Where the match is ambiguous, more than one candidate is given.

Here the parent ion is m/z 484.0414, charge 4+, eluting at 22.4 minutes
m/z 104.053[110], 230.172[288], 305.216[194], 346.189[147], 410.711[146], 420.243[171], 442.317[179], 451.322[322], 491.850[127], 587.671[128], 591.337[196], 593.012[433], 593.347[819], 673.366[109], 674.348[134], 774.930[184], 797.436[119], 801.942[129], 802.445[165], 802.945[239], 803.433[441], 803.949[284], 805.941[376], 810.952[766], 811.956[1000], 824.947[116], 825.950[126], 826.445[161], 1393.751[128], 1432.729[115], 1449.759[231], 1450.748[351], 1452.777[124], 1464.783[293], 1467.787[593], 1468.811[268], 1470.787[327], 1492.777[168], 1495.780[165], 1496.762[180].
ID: [TMTpro]-DRDEMVK[TMTpro]K[TMTpro]
ID confidence: 90%
Mods: a TMTpro tag on the N-terminus, a TMTpro tag on K7 and a TMTpro tag on K8 | Chemical formula: C65[13C]21H148N16[15N]6O24S | Calculated monoisotopic mass: 1932.1284 Da | Explained intensity: 16% | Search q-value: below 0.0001 | From protein: Plasma membrane calcium-transporting ATPase 2 (Atp2b2, Q9R0K7) | Organism: Mus musculus | Measured neutral mass: 1932.136 Da
Fragment ions:
m/z 451.322: y1
m/z 305.216: cleaved tag
m/z 442.317: y2(2+)
m/z 420.243: b1
m/z 346.189: b3(2+)
m/z 410.711: b4(2+)
m/z 674.348: b3-17
m/z 491.850: y3(2+)
m/z 104.053: M immonium
m/z 673.366: b3-18

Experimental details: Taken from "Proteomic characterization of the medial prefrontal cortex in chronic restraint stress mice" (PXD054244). Sampled organism(s): Mus musculus. The sample: material: medial prefrontal cortex. The proteins were cleaved with trypsin. Data were collected on Orbitrap Fusion Lumos.